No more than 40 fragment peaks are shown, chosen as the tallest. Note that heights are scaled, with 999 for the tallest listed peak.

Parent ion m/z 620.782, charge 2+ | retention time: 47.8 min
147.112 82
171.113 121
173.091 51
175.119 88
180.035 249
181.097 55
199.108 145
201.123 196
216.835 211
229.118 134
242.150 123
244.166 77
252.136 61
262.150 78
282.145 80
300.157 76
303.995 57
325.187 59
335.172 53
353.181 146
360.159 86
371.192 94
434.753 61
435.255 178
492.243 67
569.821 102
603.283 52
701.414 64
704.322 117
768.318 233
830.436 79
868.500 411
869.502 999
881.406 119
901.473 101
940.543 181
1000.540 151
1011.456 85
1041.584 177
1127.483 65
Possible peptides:
1. LDMLM[+15.9949]ETESR - 99%
Molecular formula: C49H85N13O20S2
Matched intensity: 22%
Backbone bonds with an ion: 7 of 9
Protein match: Lysosomal alpha-glucosidase (GAA, Q9MYM4)
Taxon: Bos taurus
Observed mass: 1239.549 Da
Identified fragments: 175.12: y1, 201.12: a2, 229.12: b2, 262.15: y2, 360.16: b3, 492.24: y4, 603.28: y5-18, 704.32: y6-64, 768.32: y6, 881.41: y7, 1127.48: y9

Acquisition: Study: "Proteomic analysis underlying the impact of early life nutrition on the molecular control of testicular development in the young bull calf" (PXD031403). The specimen is from Bos taurus. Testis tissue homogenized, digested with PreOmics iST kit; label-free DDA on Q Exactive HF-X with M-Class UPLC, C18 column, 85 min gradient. The sample: material: testes parenchyma. Digestion: trypsin. MS/MS fragmentation: HCD.